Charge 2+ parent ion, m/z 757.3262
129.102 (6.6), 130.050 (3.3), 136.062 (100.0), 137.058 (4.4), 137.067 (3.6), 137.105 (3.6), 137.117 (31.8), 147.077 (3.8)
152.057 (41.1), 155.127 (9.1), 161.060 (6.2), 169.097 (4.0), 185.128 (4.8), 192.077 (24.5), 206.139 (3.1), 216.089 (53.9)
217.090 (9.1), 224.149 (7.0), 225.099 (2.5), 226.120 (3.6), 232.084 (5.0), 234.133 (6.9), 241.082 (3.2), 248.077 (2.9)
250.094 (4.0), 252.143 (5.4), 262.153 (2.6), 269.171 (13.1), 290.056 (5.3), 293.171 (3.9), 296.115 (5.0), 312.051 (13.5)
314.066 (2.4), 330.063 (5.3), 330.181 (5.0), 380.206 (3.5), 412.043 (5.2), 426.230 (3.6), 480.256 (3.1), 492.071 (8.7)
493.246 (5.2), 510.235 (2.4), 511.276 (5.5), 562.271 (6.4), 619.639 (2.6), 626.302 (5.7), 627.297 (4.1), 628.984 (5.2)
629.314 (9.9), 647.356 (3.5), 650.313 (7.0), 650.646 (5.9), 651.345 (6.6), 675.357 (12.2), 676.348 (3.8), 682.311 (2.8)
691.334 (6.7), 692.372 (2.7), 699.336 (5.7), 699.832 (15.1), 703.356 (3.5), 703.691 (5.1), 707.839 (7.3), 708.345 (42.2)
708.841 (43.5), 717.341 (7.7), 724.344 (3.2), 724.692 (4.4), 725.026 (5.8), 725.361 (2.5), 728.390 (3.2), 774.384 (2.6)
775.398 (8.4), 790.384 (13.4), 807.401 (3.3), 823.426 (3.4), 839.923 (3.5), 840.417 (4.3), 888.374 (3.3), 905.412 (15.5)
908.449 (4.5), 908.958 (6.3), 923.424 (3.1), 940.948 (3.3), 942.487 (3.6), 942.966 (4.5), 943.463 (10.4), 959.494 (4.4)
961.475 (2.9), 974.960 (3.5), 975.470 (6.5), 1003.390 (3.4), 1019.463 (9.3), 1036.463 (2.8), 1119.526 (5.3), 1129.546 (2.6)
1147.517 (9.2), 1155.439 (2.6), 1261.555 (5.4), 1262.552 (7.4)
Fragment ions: y_1-18 (137.117), y_1 (155.127), y_2-17 (252.143), y_2 (269.171), b_2 (330.181), y_3-17 (380.206), b_3 (493.246), b_8-98^2 (510.235), y_4 (511.276), b_4-98 (562.271), y_5 (626.302), y_5 13C (627.297), b_5-98 (675.357), precursor-98^2 (708.345), precursor-98^2 13C (708.841), b_6-98 (790.384), b_7-98 (905.412), y_8-98 (923.424), b_7 (1003.390), b_8-98 (1019.463), b_9-98 (1147.517), b_10-98 (1261.555), b_10-98 13C (1262.552)
Possible sequences:
- R(+10.01)YYS(+79.97)IDDNQNK(+8.01) - 0.99
Modifications: a heavy SILAC label on R1, phosphorylation on S4 and a heavy SILAC label on K11
Molecular formula: C48[13C]12H91N12[15N]6O25P
Intensity explained: 31%
Bonds covered: 6 of 10
Measured neutral mass: 1512.638 Da
Order not fixed by the main ion series: R1-Y2, S4-D6, N8-Q9

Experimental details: The sample was obtained from Homo sapiens. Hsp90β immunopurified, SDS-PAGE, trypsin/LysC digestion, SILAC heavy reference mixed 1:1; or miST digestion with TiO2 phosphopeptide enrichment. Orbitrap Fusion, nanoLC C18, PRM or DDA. Acquired on Orbitrap Fusion.